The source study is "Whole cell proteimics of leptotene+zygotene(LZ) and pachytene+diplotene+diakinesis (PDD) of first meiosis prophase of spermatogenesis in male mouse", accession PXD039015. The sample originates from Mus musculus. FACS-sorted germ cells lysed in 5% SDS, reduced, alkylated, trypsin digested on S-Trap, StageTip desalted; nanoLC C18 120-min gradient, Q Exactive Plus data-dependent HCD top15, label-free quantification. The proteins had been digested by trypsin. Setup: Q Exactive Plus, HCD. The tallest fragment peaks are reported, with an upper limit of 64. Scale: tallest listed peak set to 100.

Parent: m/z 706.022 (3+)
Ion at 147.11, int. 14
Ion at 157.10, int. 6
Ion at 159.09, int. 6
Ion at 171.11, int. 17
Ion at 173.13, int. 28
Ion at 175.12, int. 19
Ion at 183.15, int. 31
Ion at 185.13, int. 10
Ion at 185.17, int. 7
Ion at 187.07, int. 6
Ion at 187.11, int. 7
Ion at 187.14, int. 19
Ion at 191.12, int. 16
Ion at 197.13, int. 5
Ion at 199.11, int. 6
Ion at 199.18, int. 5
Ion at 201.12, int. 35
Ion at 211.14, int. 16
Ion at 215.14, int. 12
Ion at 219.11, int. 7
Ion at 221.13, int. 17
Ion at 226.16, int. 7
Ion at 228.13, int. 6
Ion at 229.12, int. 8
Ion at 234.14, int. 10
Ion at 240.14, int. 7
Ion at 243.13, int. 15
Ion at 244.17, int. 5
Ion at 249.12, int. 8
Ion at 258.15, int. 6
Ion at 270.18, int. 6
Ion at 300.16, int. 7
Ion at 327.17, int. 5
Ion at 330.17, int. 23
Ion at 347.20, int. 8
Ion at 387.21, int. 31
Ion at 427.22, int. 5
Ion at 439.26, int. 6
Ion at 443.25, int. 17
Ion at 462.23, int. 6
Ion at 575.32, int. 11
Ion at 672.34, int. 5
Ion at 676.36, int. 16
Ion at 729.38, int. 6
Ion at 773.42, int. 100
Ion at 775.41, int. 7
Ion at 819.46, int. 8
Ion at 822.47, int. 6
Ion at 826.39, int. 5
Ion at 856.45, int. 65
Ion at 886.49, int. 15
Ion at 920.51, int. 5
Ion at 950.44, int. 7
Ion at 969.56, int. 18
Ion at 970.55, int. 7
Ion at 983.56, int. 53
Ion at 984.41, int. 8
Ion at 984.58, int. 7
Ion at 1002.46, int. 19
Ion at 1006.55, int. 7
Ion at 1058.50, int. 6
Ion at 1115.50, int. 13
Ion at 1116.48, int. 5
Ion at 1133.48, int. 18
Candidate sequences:
#1 KPMDSIGGESMPIPTIDTAR (99%)
Modified residues: none
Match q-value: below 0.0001
Protein: Poly(A) polymerase gamma (Papolg, Q6PCL9)
Position in protein: 686-705
Organism: Mus musculus
Fragment ions: 175.12 = y_1, 226.16 = b_2, 228.13 = int IGG, 240.14 = int SIG-H2O, 258.15 = int SIG, 330.17 = y_6-NH3(2+), 347.20 = y_3, 387.21 = y_7(2+), 462.23 = y_4, 575.32 = y_5, 672.34 = b_6, 676.36 = y_6, 773.42 = y_7, 886.49 = y_8, 983.56 = y_9, 1002.46 = b_10, 1115.50 = b_11-H2O, 1116.48 = b_11-NH3, 1133.48 = b_11